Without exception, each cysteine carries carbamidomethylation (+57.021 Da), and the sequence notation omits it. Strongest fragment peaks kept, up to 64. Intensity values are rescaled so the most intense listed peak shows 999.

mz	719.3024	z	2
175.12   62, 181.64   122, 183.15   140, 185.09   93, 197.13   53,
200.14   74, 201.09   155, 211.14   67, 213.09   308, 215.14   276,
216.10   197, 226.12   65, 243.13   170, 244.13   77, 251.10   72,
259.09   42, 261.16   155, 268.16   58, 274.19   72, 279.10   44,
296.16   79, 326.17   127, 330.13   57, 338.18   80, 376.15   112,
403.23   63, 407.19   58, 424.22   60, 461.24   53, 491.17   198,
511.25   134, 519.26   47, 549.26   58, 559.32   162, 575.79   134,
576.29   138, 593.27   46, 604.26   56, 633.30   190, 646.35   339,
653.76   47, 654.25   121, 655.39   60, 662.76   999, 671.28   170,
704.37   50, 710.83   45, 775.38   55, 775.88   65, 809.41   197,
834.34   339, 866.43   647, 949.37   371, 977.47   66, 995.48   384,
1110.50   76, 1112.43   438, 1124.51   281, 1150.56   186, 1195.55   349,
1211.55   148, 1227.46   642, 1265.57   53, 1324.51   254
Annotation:
m/z 261.16: y2
m/z 424.22: y3
m/z 511.25: y4
m/z 671.28: y5
m/z 834.34: y6
m/z 949.37: y7
m/z 1112.43: y8
m/z 1227.46: y9
m/z 1324.51: y10
m/z 662.76: y10 2+
m/z 211.14: b2
m/z 326.17: b3
m/z 604.26: b5
m/z 244.13: y2-NH3
m/z 407.19: y3-NH3
m/z 654.25: y5-NH3
m/z 653.76: y10-H2O 2+
m/z 183.15: a2
m/z 185.09: internal PD-CO
m/z 213.09: internal PD
m/z 251.10: internal SY
m/z 279.10: internal DY
m/z 376.15: internal PDY
m/z 491.17: internal PDYD
First choice: LPDYDYCSYNK (0.99)
PTMs: only the fixed ones
Elemental formula: C64H88N14O22S
Calculated mass: 1436.5918 Da
Mass error: -1.1 ppm
Explained intensity: 48%
Bonds covered: 9 of 10
Species: Saccharomyces cerevisiae
Order not shown by the fragments: N10-K11

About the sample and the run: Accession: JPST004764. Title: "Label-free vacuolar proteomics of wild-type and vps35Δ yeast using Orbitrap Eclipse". The sample comes from Saccharomyces cerevisiae. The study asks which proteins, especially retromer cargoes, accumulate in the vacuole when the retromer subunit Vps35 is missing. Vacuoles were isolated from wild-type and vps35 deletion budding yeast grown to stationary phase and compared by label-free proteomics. Conditions of this sample: strain: BY4741; material: isolated vacuoles; genotype: vps35 deletion; time: stationary phase. The peptides come from proteins digested with trypsin. The spectra come from Orbitrap Eclipse, and fragmentation was by HCD.